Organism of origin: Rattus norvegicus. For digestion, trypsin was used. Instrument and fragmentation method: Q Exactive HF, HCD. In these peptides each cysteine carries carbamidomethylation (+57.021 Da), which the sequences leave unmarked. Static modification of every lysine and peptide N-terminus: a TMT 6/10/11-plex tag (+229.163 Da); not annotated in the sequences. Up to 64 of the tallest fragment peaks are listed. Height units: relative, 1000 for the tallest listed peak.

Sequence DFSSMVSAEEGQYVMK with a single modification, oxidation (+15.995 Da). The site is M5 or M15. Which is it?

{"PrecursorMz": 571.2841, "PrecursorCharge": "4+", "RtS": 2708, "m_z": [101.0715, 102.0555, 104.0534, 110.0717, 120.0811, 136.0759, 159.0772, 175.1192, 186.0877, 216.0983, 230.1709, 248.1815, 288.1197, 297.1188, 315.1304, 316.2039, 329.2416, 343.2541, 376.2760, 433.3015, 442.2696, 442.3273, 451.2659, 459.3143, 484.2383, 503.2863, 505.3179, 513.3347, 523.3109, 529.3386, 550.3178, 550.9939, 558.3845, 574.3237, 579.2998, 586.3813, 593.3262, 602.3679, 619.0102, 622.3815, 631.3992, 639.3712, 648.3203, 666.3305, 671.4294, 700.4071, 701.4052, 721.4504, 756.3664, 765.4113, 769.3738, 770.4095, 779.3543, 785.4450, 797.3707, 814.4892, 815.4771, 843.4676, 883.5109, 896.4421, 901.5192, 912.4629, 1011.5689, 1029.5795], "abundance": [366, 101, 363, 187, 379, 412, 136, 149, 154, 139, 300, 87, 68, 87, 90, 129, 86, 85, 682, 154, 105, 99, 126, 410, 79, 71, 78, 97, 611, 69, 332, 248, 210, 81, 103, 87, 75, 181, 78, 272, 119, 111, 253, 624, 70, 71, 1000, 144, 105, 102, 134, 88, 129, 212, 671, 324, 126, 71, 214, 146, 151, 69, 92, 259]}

It sits on M15: DFSSMVSAEEGQYVM(ox)K. The fragment evidence, y2 at 523.3109, y3 at 622.3815 and b5 at 797.3707, agrees with M15 but not with M5.

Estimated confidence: 0.99
Annotated peaks: 101.0715 Imm-Q | 102.0555 Imm-E | 104.0534 Imm-M | 120.0811 Imm-F | 136.0759 Imm-Y | 230.1709 intact tag | 288.1197 internal SAE | 297.1188 internal EGQ-H2O | 315.1304 internal EGQ | 376.2760 y1 | 459.3143 y2-CH4SO | 523.3109 y2 | 558.3845 y3-CH4SO | 579.2998 b3 | 622.3815 y3 | 648.3203 b4-H2O | 666.3305 b4 | 721.4504 y4-CH4SO | 769.3738 a5 | 779.3543 b5-H2O | 785.4450 y4 | 797.3707 b5 | 896.4421 b6